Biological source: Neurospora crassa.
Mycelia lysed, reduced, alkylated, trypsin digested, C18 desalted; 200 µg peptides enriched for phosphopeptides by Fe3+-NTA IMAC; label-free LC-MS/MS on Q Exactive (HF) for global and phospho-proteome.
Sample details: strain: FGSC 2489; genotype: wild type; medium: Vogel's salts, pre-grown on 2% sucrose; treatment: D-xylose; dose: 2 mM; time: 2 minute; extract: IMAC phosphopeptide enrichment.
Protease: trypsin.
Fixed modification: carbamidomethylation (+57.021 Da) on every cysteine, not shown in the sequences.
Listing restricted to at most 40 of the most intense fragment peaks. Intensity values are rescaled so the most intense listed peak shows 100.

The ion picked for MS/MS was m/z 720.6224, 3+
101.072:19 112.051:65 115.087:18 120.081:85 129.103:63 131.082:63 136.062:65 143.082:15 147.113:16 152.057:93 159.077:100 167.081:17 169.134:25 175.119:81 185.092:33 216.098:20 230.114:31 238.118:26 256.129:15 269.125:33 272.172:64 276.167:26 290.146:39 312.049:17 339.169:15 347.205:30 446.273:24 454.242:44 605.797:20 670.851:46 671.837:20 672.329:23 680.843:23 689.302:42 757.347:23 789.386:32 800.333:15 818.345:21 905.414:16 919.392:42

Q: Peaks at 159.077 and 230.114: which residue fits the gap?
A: The gap is 71.037, which matches alanine (A), residue mass 71.037.

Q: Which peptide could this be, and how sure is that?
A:
- SAASQEDNSGFM(ox)TEY(ph)VATR: 99%

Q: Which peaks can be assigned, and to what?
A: [(175.119, "y1"), (276.167, "y2"), (347.205, "y3"), (446.273, "y4"), (689.302, "y5"), (818.345, "y6"), (919.392, "y7"), (159.077, "b2"), (230.114, "b3"), (800.333, "y6-H2O"), (131.082, "a2"), (101.072, "imm(Q)"), (120.081, "imm(F)")]

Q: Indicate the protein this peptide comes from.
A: Mitogen-activated protein kinase (mak-2, V5IKE7), residues 168 to 186.

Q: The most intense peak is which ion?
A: m/z 159.077 is labelled b2, which refers to the first 2 residues (SA), charge 1+.